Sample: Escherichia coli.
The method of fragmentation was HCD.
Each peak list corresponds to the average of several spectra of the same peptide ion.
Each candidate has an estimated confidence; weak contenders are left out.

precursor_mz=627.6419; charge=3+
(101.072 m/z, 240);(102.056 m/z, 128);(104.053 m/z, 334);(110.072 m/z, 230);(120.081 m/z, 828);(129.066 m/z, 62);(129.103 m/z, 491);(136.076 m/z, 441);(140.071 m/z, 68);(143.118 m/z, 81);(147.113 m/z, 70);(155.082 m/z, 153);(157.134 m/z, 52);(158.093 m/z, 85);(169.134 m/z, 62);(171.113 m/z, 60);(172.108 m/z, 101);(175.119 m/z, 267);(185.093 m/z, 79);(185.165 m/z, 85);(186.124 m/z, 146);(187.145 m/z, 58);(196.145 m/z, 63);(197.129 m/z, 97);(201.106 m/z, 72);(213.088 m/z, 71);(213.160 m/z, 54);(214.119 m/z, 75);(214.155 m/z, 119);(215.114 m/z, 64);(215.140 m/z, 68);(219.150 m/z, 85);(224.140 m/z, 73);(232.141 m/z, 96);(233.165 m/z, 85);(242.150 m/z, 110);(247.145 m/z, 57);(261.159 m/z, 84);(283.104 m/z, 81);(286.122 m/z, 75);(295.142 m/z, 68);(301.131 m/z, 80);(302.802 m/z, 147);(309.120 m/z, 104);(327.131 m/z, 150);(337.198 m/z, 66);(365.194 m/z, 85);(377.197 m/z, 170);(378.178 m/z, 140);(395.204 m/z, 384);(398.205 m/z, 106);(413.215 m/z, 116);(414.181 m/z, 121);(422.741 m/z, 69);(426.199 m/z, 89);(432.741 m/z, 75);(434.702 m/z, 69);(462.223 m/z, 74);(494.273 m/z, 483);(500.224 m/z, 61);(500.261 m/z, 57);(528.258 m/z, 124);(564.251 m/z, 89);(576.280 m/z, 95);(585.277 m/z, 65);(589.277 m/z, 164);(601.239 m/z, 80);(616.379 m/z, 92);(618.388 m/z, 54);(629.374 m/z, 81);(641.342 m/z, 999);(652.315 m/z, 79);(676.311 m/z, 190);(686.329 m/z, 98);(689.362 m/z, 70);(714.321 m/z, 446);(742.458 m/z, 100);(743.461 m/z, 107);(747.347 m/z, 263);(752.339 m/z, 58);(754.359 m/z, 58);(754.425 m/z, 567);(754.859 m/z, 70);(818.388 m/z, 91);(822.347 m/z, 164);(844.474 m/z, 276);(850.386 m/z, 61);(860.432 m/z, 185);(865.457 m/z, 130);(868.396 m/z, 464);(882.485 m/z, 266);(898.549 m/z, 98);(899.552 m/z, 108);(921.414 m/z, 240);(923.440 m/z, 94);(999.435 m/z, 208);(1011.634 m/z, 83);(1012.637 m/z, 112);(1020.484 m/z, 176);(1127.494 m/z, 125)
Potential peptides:
#1 LGGHYGEPGMQLFVYGR: near certain, 99%
PTMs: none
Formula: C86H125N23O23S
From protein: N-succinylarginine dihydrolase (astB, P76216)
Stretches of unproven order: L1-G2, G3-H4, P8-G9
Fragment annotation:
m/z 101.072: Imm-Q
m/z 102.056: Imm-E
m/z 104.053: Imm-M
m/z 110.072: Imm-H
m/z 120.081: Imm-F
m/z 136.076: Imm-Y
m/z 143.118: a2
m/z 155.082: int. PG
m/z 158.093: y1-NH3
m/z 171.113: b2
m/z 175.119: y1
m/z 214.155: int. QL-CO
m/z 215.114: y2-NH3
m/z 219.150: int. FV-CO
m/z 232.141: y2
m/z 233.165: int. LF-CO
m/z 242.150: int. QL
m/z 247.145: int. FV
m/z 261.159: int. LF
m/z 286.122: int. PGM
m/z 301.131: int. HY
m/z 337.198: a4
m/z 365.194: b4
m/z 377.197: y3-H2O
m/z 378.178: y3-NH3
m/z 395.204: y3
m/z 414.181: int. PGMQ
m/z 434.702: b9^2+
m/z 494.273: y4
m/z 500.224: b10^2+
m/z 500.261: a5
m/z 528.258: b5
m/z 564.251: b11^2+
m/z 585.277: b6
m/z 641.342: y5
m/z 686.329: a7
m/z 714.321: b7
m/z 754.425: y6
m/z 818.388: y14-H2O^2+
m/z 850.386: b9-H2O
m/z 865.457: y7-NH3
m/z 868.396: b9
m/z 882.485: y7
m/z 999.435: b10
m/z 1127.494: b11